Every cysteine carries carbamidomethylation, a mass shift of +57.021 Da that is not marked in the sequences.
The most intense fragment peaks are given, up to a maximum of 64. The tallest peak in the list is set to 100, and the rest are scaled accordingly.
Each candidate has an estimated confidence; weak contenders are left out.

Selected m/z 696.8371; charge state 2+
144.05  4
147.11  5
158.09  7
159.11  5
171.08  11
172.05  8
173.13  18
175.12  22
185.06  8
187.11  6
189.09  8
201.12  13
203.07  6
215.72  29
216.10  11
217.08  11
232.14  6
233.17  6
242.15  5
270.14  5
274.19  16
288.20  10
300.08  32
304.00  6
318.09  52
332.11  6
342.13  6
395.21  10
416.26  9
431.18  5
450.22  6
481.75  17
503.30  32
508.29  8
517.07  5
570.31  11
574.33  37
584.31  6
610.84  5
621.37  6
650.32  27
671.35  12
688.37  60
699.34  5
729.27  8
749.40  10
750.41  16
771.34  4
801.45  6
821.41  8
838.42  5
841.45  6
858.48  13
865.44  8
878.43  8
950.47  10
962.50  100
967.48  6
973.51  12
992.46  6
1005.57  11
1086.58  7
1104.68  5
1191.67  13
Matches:
1) DSDLPDELLYGR: 99%
Chemical formula: C60H93N15O23; Theoretical neutral mass: 1391.6569 Da; Mass error: +2.0 ppm; Explained intensity: 36%; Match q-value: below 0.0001; Protein: LanC-like protein 2 (LANCL2, A0AAF6DMH4); Organism: Bos taurus; Precursor neutral mass: 1391.660 Da; Order not fixed by the main ion series: D1-S2
Assignments:
158.09 y1-NH3
175.12 y1
185.06 b2-H2O
203.07 b2
232.14 y2
300.08 b3-H2O
318.09 b3
342.13 int(PDE)
395.21 y3
431.18 b4
481.75 y8 2+
508.29 y4
621.37 y5
750.41 y6
865.44 y7
962.50 y8

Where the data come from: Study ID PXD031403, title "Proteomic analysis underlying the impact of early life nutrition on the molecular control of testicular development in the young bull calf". The sample under study is from Bos taurus. The sample: material: testes parenchyma. Proteins were subjected to digestion with trypsin. The fragmentation method was HCD, and the measurements were made on Q Exactive.